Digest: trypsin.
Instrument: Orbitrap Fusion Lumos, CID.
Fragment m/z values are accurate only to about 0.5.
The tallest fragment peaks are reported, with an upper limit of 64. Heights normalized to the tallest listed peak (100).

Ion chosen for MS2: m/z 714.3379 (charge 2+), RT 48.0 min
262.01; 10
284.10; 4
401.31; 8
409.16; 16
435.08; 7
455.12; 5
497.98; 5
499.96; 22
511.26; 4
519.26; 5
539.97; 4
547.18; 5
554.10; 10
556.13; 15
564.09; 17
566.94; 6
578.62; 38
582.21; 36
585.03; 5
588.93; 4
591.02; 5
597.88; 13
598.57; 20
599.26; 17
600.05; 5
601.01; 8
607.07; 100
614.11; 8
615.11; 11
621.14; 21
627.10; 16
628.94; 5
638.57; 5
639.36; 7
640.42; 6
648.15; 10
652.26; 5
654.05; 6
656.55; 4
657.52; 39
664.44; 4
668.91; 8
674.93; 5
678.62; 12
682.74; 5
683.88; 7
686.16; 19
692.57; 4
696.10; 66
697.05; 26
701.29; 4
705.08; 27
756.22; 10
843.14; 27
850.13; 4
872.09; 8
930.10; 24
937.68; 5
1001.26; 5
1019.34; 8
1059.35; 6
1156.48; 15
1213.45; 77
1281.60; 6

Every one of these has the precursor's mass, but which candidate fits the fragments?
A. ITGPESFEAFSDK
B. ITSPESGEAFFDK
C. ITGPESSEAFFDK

C, i.e. ITGPESSEAFFDK. Matched b and y ions: 14 for A, 13 for B and 18 for C.

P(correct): 0.99
Fragment ions: 262.01: y2; 409.16: y3; 556.13: y4; 627.10: y5; 756.22: y6; 843.14: y7; 930.10: y8; 1059.35: y9; 1156.48: y10; 578.62: y10++; 1213.45: y11; 607.07: y11++; 657.52: y12++; 497.98: b5; 585.03: b6; 872.09: b9; 1019.34: b10; 1281.60: b12; 654.05: b7-H2O; 1001.26: b10-H2O; 705.08: precursor-H2O++